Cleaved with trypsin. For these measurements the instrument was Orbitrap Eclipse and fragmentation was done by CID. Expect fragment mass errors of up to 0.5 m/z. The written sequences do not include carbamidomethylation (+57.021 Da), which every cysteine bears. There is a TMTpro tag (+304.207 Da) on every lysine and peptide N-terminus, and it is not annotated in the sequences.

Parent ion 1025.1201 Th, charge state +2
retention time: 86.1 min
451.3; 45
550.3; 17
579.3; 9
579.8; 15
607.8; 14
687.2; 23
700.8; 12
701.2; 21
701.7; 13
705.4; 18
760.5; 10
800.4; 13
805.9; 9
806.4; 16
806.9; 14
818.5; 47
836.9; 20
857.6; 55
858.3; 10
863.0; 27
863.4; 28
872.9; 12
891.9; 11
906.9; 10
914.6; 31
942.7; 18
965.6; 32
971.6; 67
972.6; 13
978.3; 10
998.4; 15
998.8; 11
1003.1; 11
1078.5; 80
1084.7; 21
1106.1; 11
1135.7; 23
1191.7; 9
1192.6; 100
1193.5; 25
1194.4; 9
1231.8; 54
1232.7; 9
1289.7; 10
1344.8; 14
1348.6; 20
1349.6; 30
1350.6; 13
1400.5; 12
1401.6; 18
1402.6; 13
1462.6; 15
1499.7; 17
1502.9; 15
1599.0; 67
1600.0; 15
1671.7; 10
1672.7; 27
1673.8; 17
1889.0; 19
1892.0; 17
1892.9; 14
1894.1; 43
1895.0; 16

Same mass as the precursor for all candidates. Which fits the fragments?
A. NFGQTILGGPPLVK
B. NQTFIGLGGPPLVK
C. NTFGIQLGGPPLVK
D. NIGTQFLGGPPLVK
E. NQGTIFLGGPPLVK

E fits best. A count of matched b and y ions gives 14 for A, 17 for B, 14 for C, 16 for D and 19 for E.

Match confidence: very strong, 99%
Ion assignments:
1192.6 b9
1078.5 b7
971.6 y7
1599.0 b13
857.6 y5
1231.8 y9
818.5 b5
451.3 y1
965.6 b6
914.6 y6
1193.5 b9 isotope
1135.7 b8
1084.7 y8
705.4 b4
550.3 y2
1499.7 b12
1502.9 y12
1600.0 b13 isotope
1344.8 y10
800.4 b5-H2O
972.6 y7 isotope
760.5 y4
1289.7 b10
1232.7 y9 isotope